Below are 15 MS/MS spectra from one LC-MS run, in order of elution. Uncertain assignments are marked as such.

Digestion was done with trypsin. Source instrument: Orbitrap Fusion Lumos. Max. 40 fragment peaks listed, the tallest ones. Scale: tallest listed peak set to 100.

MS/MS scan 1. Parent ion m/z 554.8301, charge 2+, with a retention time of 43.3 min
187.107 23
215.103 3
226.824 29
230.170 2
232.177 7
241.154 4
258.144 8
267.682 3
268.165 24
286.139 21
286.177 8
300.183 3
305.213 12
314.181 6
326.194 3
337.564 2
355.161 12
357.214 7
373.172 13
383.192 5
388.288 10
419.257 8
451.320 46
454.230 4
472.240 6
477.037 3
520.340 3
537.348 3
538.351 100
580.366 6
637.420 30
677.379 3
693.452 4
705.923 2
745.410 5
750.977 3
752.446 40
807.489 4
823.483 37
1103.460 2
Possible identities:
1. VSVADVSK[TMTpro]: 0.99
Measured neutral mass: 1107.646 Da
Assigned peaks:
  538.351 y2
  451.320 y1
  752.446 y4
  823.483 y5
  637.420 y3
  268.165 b3-H2O
  187.107 b2
  286.139 internal VAD
  373.172 internal SVAD
  305.213 intact tag
  286.177 b3
  258.144 internal SVA
  357.214 b4
  472.240 b5
  454.230 b5-H2O
  215.103 internal DV
  520.340 y2-H2O

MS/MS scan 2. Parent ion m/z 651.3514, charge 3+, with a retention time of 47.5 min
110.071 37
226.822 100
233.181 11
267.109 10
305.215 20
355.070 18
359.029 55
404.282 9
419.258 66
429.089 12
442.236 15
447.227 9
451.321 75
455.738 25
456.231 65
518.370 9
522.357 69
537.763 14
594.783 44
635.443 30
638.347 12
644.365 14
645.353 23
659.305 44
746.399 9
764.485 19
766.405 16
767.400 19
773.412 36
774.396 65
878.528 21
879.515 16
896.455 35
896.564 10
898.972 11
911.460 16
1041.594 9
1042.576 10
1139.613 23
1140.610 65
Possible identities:
1. [TMTpro]-NPQ[Deamidated]EHYNELAK[TMTpro]: 0.95
Measured neutral mass: 1951.032 Da
Assigned peaks:
  451.321 y1
  522.357 y2
  419.258 b1
  456.231 b5 2+
  774.396 b4
  594.783 b7 2+
  659.305 b8 2+
  110.071 H immonium
  635.443 y3
  645.353 b3
  878.528 y5
  305.215 intact tag
  764.485 y4
  767.400 y10 2+
  911.460 b5
  537.763 b6 2+
  267.109 internal EH
  746.399 a4
  1041.594 y6
  447.227 b5-H2O 2+

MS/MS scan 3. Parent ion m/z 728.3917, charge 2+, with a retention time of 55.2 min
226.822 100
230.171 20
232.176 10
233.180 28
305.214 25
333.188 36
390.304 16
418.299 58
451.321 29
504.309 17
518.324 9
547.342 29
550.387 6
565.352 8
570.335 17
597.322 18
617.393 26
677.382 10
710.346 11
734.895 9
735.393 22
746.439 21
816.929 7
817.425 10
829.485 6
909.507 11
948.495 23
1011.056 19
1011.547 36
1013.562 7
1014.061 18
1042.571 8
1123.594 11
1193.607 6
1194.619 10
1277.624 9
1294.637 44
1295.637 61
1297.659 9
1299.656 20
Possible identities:
1. [TMTpro]-GGVVQ[Deamidated]YVDASR: 0.99
Measured neutral mass: 1454.769 Da
Assigned peaks:
  333.188 y3
  617.393 b4
  305.214 intact tag
  746.439 b5
  710.346 y6
  909.507 b6
  1123.594 b8
  518.324 b3

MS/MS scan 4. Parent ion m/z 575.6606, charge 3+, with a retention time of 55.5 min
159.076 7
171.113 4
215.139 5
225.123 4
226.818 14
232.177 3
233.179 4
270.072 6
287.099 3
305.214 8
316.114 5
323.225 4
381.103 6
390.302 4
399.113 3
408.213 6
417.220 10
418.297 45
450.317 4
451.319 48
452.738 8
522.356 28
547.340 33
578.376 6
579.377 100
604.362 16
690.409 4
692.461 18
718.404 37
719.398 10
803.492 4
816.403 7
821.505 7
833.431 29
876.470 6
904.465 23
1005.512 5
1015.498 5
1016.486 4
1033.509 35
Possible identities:
1. [TMTpro]-LEGNN[Deamidated]AELGAK[TMTpro]: 0.90
2. [TMTpro]-LEGN[Deamidated]NAELGAK[TMTpro]: 0.10
Positional isomers that this scan does not fully resolve.
Measured neutral mass: 1723.960 Da
Assigned peaks, assuming the first:
  579.377 y3
  451.319 y1
  418.297 b1
  718.404 b4
  1033.509 b7
  547.340 b2
  833.431 b5
  522.356 y2
  904.465 b6
  692.461 y4
  604.362 b3
  305.214 intact tag
  816.403 b5-NH3
  821.505 y5
  876.470 a6
  1005.512 a7
  1015.498 b7-H2O
  316.114 internal N[Deamidated]AE
  390.302 a1
  171.113 internal LG
  690.409 a4
  803.492 y5-H2O
  1016.486 b7-NH3
  287.099 internal GNN[Deamidated]

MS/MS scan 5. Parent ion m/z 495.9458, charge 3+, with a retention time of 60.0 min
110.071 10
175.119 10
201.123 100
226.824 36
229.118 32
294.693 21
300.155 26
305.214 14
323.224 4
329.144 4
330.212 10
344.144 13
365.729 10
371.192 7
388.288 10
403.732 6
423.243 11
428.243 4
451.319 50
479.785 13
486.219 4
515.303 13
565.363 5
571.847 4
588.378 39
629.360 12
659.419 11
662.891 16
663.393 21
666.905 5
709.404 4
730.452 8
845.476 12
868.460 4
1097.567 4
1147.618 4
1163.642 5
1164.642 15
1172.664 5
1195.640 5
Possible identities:
1. DIDLALDAAHK[TMTpro]: 0.99
Measured neutral mass: 1484.816 Da
Assigned peaks:
  201.123 a2
  451.319 y1
  588.378 y2
  229.118 b2
  300.155 internal DLA
  294.693 y2 2+
  305.214 intact tag
  515.303 y7 2+
  344.144 b3
  479.785 y6 2+
  629.360 y9 2+
  845.476 y5
  659.419 y3
  423.243 y5 2+
  365.729 y4 2+
  330.212 y3 2+
  110.071 H immonium
  730.452 y4
  371.192 internal ALDA
  571.847 y8 2+

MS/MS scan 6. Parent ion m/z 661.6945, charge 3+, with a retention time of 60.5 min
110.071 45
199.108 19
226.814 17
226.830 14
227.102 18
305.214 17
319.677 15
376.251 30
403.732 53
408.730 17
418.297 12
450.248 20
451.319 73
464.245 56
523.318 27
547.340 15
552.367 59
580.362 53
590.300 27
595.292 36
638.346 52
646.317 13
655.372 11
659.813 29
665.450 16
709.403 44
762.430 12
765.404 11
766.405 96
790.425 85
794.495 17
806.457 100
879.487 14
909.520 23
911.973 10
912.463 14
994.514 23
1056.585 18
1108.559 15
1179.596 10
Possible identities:
1. [TMTpro]-LEN[Deamidated]QHFDEITK[TMTpro]: 0.55
2. [TMTpro]-LENQ[Deamidated]HFDEITK[TMTpro]: 0.40
Positional isomers that this scan does not fully resolve.
Measured neutral mass: 1982.062 Da
Assigned peaks, assuming the first:
  790.425 b4
  451.319 y1
  552.367 y2
  464.245 b5 2+
  110.071 H immonium
  595.292 b7 2+
  659.813 b8 2+
  909.520 y5
  1056.585 y6
  305.214 intact tag
  794.495 y4
  665.450 y3
  547.340 b2
  762.430 a4
  418.297 b1

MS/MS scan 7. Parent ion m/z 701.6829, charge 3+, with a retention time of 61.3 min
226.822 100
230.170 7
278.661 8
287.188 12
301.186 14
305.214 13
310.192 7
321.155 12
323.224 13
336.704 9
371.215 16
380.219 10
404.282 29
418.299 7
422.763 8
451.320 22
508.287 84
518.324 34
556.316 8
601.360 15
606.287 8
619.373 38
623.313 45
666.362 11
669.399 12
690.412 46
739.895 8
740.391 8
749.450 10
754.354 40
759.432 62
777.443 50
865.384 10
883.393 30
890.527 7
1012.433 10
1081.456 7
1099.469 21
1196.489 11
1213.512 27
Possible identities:
1. [TMTpro]-VNTASLNSEEMN[Deamidated]GLYR: 0.99
Measured neutral mass: 2102.027 Da
Assigned peaks:
  508.287 y4
  759.432 b5-H2O
  777.443 b5
  690.412 b4
  623.313 y5
  754.354 y6
  619.373 b3
  518.324 b2
  883.393 y7
  404.282 b1
  1213.512 y10
  1099.469 y9
  601.360 b3-H2O
  305.214 intact tag
  321.155 y2-NH3
  1196.489 y10-NH3
  1012.433 y8
  865.384 y7-H2O
  749.450 a5
  606.287 y5-NH3
  1081.456 y9-H2O
  890.527 b6

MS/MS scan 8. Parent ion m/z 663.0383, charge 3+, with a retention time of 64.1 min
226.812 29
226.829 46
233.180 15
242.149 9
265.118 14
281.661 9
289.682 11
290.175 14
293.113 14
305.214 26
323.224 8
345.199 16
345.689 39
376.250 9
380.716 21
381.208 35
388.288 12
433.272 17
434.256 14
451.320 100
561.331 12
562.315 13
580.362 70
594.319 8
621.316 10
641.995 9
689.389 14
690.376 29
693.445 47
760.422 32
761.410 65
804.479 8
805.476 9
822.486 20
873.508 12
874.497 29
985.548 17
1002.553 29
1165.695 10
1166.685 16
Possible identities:
1. [TMTpro]-Q[Deamidated]QQALQYELEK[TMTpro]: 0.50
2. [TMTpro]-QQ[Deamidated]QALQYELEK[TMTpro]: 0.35
3. [TMTpro]-QQQ[Deamidated]ALQYELEK[TMTpro]: 0.10
Positional isomers that this scan does not fully resolve.
Measured neutral mass: 1986.093 Da
Assigned peaks, assuming the first:
  451.320 y1
  580.362 y2
  761.410 b4
  693.445 y3
  874.497 b5
  1002.553 b6
  690.376 b3
  305.214 intact tag
  822.486 y4
  985.548 y5
  265.118 internal YE-CO
  293.113 internal YE
  434.256 b1
  562.315 b2
  242.149 internal LQ
  804.479 y4-H2O

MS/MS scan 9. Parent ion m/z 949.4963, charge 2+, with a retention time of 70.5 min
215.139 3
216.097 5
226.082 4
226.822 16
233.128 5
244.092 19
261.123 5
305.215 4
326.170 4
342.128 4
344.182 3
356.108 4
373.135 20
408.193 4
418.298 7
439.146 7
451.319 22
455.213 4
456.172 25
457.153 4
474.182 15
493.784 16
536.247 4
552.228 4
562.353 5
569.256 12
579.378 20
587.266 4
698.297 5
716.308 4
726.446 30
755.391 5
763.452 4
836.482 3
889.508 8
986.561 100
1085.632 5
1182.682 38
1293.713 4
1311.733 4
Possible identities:
1. NEETLEPVPYFQK[TMTpro]: 0.99
Measured neutral mass: 1896.978 Da
Assigned peaks:
  986.561 y5
  1182.682 y7
  726.446 y3
  456.172 b4-H2O
  451.319 y1
  579.378 y2
  373.135 b3
  244.092 b2
  474.182 b4
  569.256 b5-H2O
  889.508 y4
  261.123 internal PY
  1085.632 y6
  216.097 a2
  233.128 internal PY-CO
  562.353 y2-NH3
  698.297 b6-H2O
  457.153 b4-NH3
  1293.713 y8-H2O
  716.308 b6
  326.170 internal EPV
  305.215 intact tag
  226.082 b2-H2O
  587.266 b5
  408.193 internal PYF
  356.108 b3-NH3
  536.247 internal PYFQ
  1311.733 y8
  215.139 internal TL
  344.182 internal ETL

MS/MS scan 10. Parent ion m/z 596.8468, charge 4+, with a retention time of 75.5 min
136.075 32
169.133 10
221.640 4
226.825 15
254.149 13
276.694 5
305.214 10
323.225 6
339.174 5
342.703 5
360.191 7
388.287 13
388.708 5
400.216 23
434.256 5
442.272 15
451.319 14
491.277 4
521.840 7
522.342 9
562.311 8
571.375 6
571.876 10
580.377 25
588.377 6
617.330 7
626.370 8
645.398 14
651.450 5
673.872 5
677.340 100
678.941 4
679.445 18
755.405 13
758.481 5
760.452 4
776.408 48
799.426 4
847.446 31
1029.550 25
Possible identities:
1. K[TMTpro]FVPVYITENMIGHK[TMTpro]: 0.95
Measured neutral mass: 2383.358 Da
Assigned peaks:
  136.075 Y immonium
  580.377 b2
  679.445 b3
  645.398 y3
  451.319 y1
  755.405 y10 2+
  305.214 intact tag
  617.330 y8 2+
  360.191 internal PVY
  588.377 y2
  758.481 y4
  673.872 y9 2+
  651.450 a3

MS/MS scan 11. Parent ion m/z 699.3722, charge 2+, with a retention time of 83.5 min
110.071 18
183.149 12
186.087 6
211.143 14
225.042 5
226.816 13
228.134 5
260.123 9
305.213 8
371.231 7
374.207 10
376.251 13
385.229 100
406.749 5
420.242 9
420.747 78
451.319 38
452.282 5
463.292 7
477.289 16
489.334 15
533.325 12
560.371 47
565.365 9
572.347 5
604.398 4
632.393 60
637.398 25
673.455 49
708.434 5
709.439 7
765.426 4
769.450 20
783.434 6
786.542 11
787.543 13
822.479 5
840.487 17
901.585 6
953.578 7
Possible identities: no reliable match
Measured neutral mass: 1396.730 Da

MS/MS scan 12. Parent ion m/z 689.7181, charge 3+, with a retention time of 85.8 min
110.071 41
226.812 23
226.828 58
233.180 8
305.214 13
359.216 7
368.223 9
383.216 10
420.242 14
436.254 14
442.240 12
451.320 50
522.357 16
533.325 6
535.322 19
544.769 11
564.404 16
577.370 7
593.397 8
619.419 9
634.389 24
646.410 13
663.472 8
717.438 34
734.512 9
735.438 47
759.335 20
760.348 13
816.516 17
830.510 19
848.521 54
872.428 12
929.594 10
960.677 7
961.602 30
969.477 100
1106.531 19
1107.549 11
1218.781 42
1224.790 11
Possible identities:
1. [TMTpro]-MVVTLIHPIAMDD[Dehydrated]GLR: 0.75
2. [TMTpro]-MVVTLIHPIAMD[Dehydrated]DGLR: 0.10
3. other: 0.15
Positional isomers that this scan does not fully resolve.
Measured neutral mass: 2066.132 Da
Assigned peaks, assuming the first:
  969.477 y9
  848.521 b5
  735.438 b4
  110.071 H immonium
  961.602 b6
  634.389 b3
  759.335 y7
  830.510 b5-H2O
  535.322 b2
  1106.531 y10
  436.254 b1
  305.214 intact tag
  872.428 y8
  442.240 y4
  544.769 y10-H2O 2+

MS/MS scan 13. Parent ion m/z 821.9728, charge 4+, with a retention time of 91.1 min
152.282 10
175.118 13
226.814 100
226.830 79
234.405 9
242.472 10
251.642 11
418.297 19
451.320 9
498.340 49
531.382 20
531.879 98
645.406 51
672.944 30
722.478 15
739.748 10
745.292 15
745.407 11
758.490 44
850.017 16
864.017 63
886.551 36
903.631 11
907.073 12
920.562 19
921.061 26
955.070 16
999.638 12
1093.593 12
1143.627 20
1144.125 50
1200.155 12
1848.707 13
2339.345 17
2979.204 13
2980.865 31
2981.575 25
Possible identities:
1. [TMTpro]-LIVK[TMTpro]PNAVN[Ammonia-loss]GELSEDDIQLFPLLR: 0.70
2. other: 0.30
Measured neutral mass: 3283.862 Da
Assigned peaks:
  531.879 b4 2+
  864.017 b11 2+
  645.406 y5
  1144.125 b16 2+ isotope
  498.340 y4
  758.490 y6
  886.551 y7
  672.944 b7 2+
  921.061 b12 2+ isotope
  531.382 b2
  1143.627 b16 2+
  418.297 b1
  920.562 b12 2+
  955.070 b13-H2O 2+
  722.478 b8 2+
  175.118 y1
  999.638 y8

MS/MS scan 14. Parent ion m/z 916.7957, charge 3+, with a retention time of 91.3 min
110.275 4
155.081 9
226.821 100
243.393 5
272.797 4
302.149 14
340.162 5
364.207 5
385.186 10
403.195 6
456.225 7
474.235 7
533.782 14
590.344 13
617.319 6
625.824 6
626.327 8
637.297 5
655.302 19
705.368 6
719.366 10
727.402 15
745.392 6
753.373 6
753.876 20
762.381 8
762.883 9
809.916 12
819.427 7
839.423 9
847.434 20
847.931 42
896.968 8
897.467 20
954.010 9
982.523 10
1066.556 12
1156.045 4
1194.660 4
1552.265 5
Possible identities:
1. [TMTpro]-LGDHPQNPSWSLGVLGMPGFTAY: 0.90
Measured neutral mass: 2747.365 Da
Assigned peaks:
  847.434 b13 2+
  753.876 b11-NH3 2+
  655.302 y6
  727.402 b4
  533.782 b7 2+
  302.149 internal PGF
  590.344 b3
  809.916 b12-H2O 2+
  1066.556 b7
  762.883 b11 2+ isotope
  896.968 b14 2+
  762.381 b11 2+
  626.327 b9 2+ isotope
  474.235 internal SWSL
  403.195 internal PGFT
  625.824 b9 2+
  753.373 b11-H2O 2+
  364.207 b4 2+
  340.162 internal PQN
  637.297 y6-H2O

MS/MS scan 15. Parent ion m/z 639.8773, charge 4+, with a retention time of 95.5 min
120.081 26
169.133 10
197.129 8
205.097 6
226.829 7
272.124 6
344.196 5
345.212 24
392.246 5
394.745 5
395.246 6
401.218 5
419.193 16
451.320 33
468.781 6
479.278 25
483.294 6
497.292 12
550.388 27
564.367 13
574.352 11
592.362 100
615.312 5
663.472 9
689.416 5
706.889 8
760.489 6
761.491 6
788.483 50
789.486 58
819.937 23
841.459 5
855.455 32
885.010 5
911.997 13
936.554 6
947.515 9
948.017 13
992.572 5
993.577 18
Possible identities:
1. [TMTpro]-SSIPVFGVDALPEALALVK[TMTpro] and a sodium ion in place of a proton (+21.982 Da), position not fixed by the fragments: 0.90
Measured neutral mass: 2555.480 Da
Assigned peaks:
  592.362 b3
  788.483 b5
  451.320 y1
  550.388 y2
  120.081 F immonium
  479.278 b2
  419.193 internal D[Cation:Na]ALP
  564.367 a3
  574.352 b3-H2O
  169.133 internal PV-CO
  663.472 y3
  197.129 internal PV
  205.097 internal FG
  760.489 a5
  992.572 b7
  392.246 b1
  401.218 internal PVFG
  344.196 internal PVF
  689.416 b4
  885.010 y14 2+